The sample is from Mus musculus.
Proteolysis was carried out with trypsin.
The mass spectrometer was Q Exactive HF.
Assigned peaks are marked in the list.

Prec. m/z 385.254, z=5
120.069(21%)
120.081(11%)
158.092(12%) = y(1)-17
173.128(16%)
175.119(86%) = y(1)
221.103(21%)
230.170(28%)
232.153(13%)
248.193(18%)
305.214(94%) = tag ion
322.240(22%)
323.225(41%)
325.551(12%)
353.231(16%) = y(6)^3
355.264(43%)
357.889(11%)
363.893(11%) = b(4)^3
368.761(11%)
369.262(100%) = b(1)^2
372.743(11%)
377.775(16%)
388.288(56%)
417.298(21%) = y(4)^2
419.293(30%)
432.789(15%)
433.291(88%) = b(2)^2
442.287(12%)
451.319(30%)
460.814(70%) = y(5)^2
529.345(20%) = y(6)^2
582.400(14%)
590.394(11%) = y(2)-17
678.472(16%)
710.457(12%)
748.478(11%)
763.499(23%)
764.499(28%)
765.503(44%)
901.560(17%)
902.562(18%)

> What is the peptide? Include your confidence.
[+304.2071]-K[+304.2071]QHSLLK[+304.2071]R
Estimated probability: 0.98

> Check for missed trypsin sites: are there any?
2 left uncut: after K1 and K7.

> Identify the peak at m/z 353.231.
You are looking at y(6)^3 at m/z 353.231, which corresponds to the last 6 residues (HSLLKR), charge 3+.

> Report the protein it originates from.
Small ribosomal subunit protein uS19 (Rps15, P62843), residues 52 to 59.

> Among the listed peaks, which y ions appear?
y1, y4, y5 and y6.